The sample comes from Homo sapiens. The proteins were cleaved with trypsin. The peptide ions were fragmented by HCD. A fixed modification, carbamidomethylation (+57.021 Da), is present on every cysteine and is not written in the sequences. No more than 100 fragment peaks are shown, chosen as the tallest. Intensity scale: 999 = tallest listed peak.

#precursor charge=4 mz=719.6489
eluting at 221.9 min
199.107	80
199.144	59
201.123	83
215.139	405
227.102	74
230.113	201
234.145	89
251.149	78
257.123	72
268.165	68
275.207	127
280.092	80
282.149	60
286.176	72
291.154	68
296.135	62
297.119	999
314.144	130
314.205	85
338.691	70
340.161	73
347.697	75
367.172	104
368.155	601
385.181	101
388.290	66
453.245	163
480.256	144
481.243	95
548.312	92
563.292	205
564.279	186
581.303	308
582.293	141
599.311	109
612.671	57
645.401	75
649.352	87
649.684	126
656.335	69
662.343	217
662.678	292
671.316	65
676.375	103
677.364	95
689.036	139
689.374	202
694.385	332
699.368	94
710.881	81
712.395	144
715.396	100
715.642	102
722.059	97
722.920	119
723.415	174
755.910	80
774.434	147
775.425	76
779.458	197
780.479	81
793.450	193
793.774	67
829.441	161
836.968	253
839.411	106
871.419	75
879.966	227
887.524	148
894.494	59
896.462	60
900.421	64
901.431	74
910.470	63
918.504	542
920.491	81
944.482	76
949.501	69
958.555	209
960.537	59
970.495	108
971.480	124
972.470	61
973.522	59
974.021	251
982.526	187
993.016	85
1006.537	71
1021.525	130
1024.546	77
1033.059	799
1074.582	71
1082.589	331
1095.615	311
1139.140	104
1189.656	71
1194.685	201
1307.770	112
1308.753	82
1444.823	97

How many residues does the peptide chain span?
Peptide length = 25 residues.

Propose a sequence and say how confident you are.
QGQAITLVTQYDIHLVHAIEEQIKK [99%]

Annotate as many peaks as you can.
275.21: y2, 388.29: y3, 645.40: y5, 774.43: y6, 887.52: y7, 958.56: y8, 1095.62: y9, 548.31: y9 2+, 1194.69: y10, 1307.77: y11, 1444.82: y12, 722.92: y12 2+, 779.46: y13 2+, 836.97: y14 2+, 918.50: y15 2+, 612.67: y15 3+, 982.53: y16 2+, 1033.06: y17 2+, 689.04: y17 3+, 1082.59: y18 2+, 722.06: y18 3+, 1139.14: y19 2+, 1189.66: y20 2+, 793.45: y20 3+, 314.14: b3, 385.18: b4, 599.31: b6, 712.40: b7, 973.52: y16-H2O 2+, 974.02: y16-NH3 2+, 1024.55: y17-NH3 2+, 296.14: b3-H2O, 297.12: b3-NH3, 367.17: b4-H2O, 368.16: b4-NH3, 480.26: b5-H2O, 481.24: b5-NH3, 581.30: b6-H2O, 582.29: b6-NH3, 694.39: b7-H2O, 894.49: b9-H2O, 715.40: p-NH3 4+, 201.12: internal VT, 215.14: internal IT, 230.11: internal TQ, 251.15: internal IH, 257.12: internal GQA, 268.17: internal AIT-H2O, 286.18: internal AIT, 314.21: internal TLV, 689.37: y17 3+ M+1, 715.64: p-NH3 4+ M+1